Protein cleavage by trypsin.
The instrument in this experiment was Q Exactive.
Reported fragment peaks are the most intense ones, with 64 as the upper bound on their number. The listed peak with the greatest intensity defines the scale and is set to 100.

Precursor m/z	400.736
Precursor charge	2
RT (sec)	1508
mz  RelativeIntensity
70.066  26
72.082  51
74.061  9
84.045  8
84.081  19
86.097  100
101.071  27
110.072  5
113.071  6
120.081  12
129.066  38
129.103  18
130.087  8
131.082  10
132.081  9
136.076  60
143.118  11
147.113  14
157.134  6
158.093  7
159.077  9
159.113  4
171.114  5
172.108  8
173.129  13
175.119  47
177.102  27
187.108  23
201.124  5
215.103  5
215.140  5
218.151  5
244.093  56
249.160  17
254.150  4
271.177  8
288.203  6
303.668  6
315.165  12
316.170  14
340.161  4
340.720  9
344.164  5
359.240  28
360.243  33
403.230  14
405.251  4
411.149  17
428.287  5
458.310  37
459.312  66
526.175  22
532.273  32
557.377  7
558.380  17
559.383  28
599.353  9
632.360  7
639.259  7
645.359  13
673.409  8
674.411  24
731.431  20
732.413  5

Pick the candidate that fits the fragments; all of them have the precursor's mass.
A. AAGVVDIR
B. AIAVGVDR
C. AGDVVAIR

Answer: C

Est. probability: 99%
Ions assigned: immonium L/I 86.097, b3 244.093, immonium V 72.082, y1 175.119, b2 129.066, y4 458.310, y3 359.240, a2 101.071, y2-NH3 271.177, y1-NH3 158.093, y5 557.377, y2 288.203